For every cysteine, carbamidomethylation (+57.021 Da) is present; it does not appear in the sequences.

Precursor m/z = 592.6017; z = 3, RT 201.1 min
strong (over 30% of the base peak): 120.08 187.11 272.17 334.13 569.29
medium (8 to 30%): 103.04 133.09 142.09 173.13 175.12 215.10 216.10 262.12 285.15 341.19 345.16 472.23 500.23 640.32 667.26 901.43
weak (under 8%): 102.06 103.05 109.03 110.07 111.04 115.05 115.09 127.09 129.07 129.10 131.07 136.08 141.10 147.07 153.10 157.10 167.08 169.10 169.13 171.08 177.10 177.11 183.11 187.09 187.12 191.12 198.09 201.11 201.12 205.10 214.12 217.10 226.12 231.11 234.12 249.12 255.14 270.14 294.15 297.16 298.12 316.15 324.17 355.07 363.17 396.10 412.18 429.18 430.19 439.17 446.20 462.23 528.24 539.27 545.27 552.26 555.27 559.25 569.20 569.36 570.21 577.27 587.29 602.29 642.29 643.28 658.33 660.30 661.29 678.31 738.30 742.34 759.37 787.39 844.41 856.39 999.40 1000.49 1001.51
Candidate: DVTNFTVGGFAPMS[+79.9663]PR [secure]
Calculated monoisotopic mass: 1774.7750 Da | Error: +4.7 ppm | Explained intensity: 79% | Backbone bonds with an ion: 12 of 15 | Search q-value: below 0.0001 | Protein: Transcription elongation factor SPT5 (SUPT5H, O00267) | Precursor neutral mass: 1774.783 Da | Order not fixed by the main ion series: D1-V2, G8-F10
Explained peaks: y1 175.12, y2 272.17, y3 439.17, y4 570.21, y5 667.26, y5++ 334.13, y6 738.30, y9 999.40, b2 215.10, b3 316.15, b4 430.19, b5 577.27, b6 678.31, y2-NH3 255.14, y3-H3PO4 341.19, y4-H3PO4 472.23, y5-H3PO4 569.29, y5-H3PO4++ 285.15, y6-H3PO4 640.32, y7-H3PO4 787.39, y8-H3PO4 844.41, y9-H3PO4 901.43, y10-H3PO4 1000.49, b4-H2O 412.18, b5-H2O 559.25, b6-H2O 660.30, b7-H2O 759.37, a2 187.11, int. GG 115.05, int. VG-CO 129.10, int. AP-CO 141.10, int. VG 157.10, int. AP 169.10, int. VT-CO 173.13, int. GF-CO 177.10, int. VT-H2O 183.11, int. TN-H2O 198.09, int. VT 201.12, int. GF 205.10, int. VGG 214.12, int. TN 216.10, int. FT-H2O 231.11, int. NF-CO 234.12, int. FT 249.12, int. NF 262.12, int. TNF-H2O 345.16, int. TNF 363.17, int. PMS[+79.9663] 396.10, int. VTNF 462.23, immonium F 120.08

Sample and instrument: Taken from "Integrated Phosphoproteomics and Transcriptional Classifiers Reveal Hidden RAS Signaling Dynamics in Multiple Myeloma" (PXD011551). The sample comes from Homo sapiens. Sample conditions: health: multiple myeloma; strain: AMO-1; extract: phosphopeptide enrichment (Fe3+-IMAC). The digest was prepared with trypsin. Peptides were fragmented with HCD and the spectra were recorded on Q Exactive Plus.